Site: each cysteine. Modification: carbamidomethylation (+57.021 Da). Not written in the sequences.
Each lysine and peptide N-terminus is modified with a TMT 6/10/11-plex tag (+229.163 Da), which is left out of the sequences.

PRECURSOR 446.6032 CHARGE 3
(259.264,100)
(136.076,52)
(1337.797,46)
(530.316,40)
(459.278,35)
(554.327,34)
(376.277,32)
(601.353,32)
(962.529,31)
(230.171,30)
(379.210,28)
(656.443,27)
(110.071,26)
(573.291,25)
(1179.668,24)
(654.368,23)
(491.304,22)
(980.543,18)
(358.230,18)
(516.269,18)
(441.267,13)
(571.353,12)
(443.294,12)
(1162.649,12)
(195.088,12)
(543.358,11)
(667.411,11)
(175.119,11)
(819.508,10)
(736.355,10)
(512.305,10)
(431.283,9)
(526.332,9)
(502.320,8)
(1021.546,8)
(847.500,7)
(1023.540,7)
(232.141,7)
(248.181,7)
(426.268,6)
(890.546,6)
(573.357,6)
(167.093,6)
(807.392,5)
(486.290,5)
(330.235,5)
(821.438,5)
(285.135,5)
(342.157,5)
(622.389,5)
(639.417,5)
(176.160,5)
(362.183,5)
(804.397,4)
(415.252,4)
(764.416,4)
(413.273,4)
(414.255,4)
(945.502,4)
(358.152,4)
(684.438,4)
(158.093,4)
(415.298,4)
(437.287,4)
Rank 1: RGQIYDK
Conf.: 99%
Close rivals: none close
Modified residues: only the fixed ones; Chemical formula: C54[13C]8H102N14[15N]2O16; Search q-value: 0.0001; Taxon: Bacillus subtilis; Precursor neutral mass: 1336.788 Da
Peak annotations: y1 = 376.277 | y2 = 491.304 | y3 = 654.368 | b2 = 443.294 | b3 = 571.353 | b4 = 684.438 | b5 = 847.500 | b6 = 962.529 | b2-NH3 = 426.268 | b3-NH3 = 554.327 | b4-NH3 = 667.411 | b5-H2O²⁺ = 415.252 | b6-NH3 = 945.502 | a2 = 415.298 | a3 = 543.358 | a4 = 656.443 | a5 = 819.508 | precursor = 1337.797 | Imm-Y = 136.076 | whole tag = 230.171

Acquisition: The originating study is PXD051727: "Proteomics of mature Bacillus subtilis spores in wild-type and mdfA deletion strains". The sample under study is from Bacillus subtilis PY79. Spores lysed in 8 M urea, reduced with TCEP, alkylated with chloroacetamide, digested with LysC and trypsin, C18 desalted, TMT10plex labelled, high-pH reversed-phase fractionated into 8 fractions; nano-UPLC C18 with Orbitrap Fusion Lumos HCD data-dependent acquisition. Conditions of this sample: strain: PY79; material: mature spores; extract: high pH reversed-phase peptide fraction; fraction: 4. Digestion was done with trypsin.